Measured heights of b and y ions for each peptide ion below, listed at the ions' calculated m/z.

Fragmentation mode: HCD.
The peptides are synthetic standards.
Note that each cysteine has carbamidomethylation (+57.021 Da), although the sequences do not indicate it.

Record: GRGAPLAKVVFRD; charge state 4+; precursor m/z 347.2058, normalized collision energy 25
134.045 169 y1
220.124 828 b5++
271.151 192 b3
342.188 999 b4
348.878 347 y9+++
382.227 242 y6++
417.745 524 y7++
425.767 115 b9++
437.214 332 y3
474.287 469 y8++
522.814 387 y9++
536.283 420 y4
635.351 634 y5
763.446 125 y6
834.483 147 y7

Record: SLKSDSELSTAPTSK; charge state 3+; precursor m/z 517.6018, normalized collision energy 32
147.113 459 y1
201.123 250 b2
216.626 44 y4++
234.145 181 y2
335.193 88 y3
346.185 66 y7++
374.180 95 b7++
430.722 68 b8++
432.245 839 y4
474.238 74 b9++
503.282 458 y5
531.277 108 b5
604.330 557 y6
618.309 149 b6
691.362 999 y7
732.383 137 y14++
747.352 933 b7
804.446 104 y8
860.436 143 b8

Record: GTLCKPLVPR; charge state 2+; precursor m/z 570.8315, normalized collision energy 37
159.076 39 b2
175.119 98 y1
272.172 150 y2
291.192 11 y5++
355.240 17 y6++
371.240 37 y3
432.191 15 b4
435.249 28 b8++
435.255 28 y7++
484.324 40 y4
491.797 18 y8++
542.321 7 y9++
581.377 999 y5
709.472 232 y6
869.491 296 b8
869.503 296 y7
982.587 58 y8

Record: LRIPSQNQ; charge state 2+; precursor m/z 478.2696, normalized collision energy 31
147.076 507 y1
240.668 33 b4++
261.119 351 y2
270.192 640 b2
284.184 82 b5++
348.214 63 b6++
383.277 788 b3
389.178 23 y3
405.235 78 b7++
476.210 25 y4
480.329 98 b4
567.361 485 b5
573.263 149 y5
686.347 63 y6
695.420 999 b6
809.463 624 b7
842.448 25 y7

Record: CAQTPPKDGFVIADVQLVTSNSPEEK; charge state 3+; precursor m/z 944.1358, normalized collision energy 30
147.113 106 y1
360.134 380 b3
461.181 637 b4
502.251 785 y4
551.753 114 b10++
589.283 355 y5
601.287 419 b11++
693.348 130 b13++
703.326 304 y6
750.861 558 b14++
790.358 401 y7
864.425 123 b16++
891.405 999 y8
990.474 956 y9
1102.499 135 b10
1103.558 459 y10
1201.567 389 b11
1231.616 348 y11
1385.688 137 b13
1500.715 253 b14

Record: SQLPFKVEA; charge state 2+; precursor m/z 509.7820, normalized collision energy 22
216.098 791 b2
219.098 26 y2
318.166 12 y3
329.182 438 b3
345.695 21 y6++
400.737 7 b7++
402.237 68 y7++
426.235 4 b4
446.261 20 y4
465.258 105 b8++
466.266 9 y8++
593.329 18 y5
690.382 999 y6
701.398 11 b6
800.466 83 b7
803.466 373 y7
929.509 59 b8

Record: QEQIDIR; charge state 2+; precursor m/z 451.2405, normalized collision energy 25
175.119 135 y1
258.108 112 b2
288.203 999 y2
322.690 62 y5++
386.167 31 b3
387.211 7 y6++
403.230 610 y3
499.251 5 b4
516.314 307 y4
614.278 31 b5
644.373 310 y5
727.362 2 b6
773.415 69 y6

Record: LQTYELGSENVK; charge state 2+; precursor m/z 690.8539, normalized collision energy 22
147.113 98 y1
242.150 872 b2
343.198 225 b3
489.267 40 y4
506.261 58 b4
570.283 79 y10++
576.299 117 y5
633.320 564 y6
634.312 291 y11++
635.304 180 b5
746.404 271 y7
748.388 104 b6
875.447 246 y8
1038.510 276 y9
1139.558 999 y10
1234.595 31 b11

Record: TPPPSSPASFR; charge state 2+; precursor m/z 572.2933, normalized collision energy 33
175.119 22 y1
199.108 263 b2
289.158 14 y5++
296.160 64 b3
322.187 4 y2
332.674 4 y6++
393.213 2 b4
409.219 6 y3
424.717 196 y8++
473.243 968 y9++
480.245 7 b5
480.257 7 y4
521.769 329 y10++
577.309 81 y5
664.330 52 b7
664.341 52 y6
751.373 95 y7
848.426 463 y8
945.479 999 y9
1042.532 5 y10

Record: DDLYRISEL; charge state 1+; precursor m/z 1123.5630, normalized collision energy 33
231.061 29 b2
344.145 312 b3
507.209 84 b4
617.362 43 y5
663.310 221 b5
776.394 44 b6
780.425 148 y6
863.426 23 b7
893.509 999 y7
992.468 160 b8
1008.536 456 y8

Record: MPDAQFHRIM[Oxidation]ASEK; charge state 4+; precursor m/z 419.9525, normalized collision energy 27
147.113 172 y1
415.165 9 b4
425.726 56 y7++
434.225 27 y4
445.228 49 y11+++
483.570 134 y12+++
494.256 170 y8++
515.921 999 y13+++
548.771 9 b9++
567.790 159 y9++
581.260 20 y5
631.819 75 y10++
667.338 259 y11++
694.344 26 y6
701.324 27 b12++
724.851 385 y12++
773.378 14 y13++
850.445 28 y7
987.504 12 y8

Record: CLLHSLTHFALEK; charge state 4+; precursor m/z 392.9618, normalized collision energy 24
147.113 426 y1
262.636 173 b4++
274.122 241 b2
276.155 118 y2
304.176 241 y5++
349.194 77 y9+++
370.524 62 b9+++
372.706 143 y6++
387.206 103 b3
389.239 303 y3
394.203 60 b10+++
394.880 660 y10+++
423.229 265 y7++
432.575 999 y11+++
460.277 486 y4
470.270 517 y12+++
474.911 75 b12+++
479.771 144 y8++
481.747 252 b8++
523.287 621 y9++
555.282 72 b9++
590.800 296 b10++
591.817 327 y10++
607.345 422 y5
647.342 86 b11++
744.404 88 y6
825.429 129 b7
845.452 67 y7

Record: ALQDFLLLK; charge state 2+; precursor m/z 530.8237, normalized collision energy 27
147.113 178 y1
185.128 311 b2
260.197 151 y2
313.187 78 b3
373.281 100 y3
438.763 185 y7++
495.305 161 y8++
633.433 123 y5
748.460 420 y6
876.519 999 y7

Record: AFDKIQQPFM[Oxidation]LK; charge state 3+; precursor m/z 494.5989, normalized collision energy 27
147.113 29 y1
219.113 171 b2
260.197 32 y2
326.180 161 y5++
334.140 23 b3
352.192 29 b6++
407.232 41 y3
416.222 26 b7++
462.235 21 b4
510.781 4 y8++
554.301 56 y4
574.828 114 y9++
575.319 91 b5
632.342 999 y10++
651.353 682 y5
703.377 128 b6
705.876 358 y11++
779.412 55 y6
831.436 30 b7
907.471 82 y7
1020.555 71 y8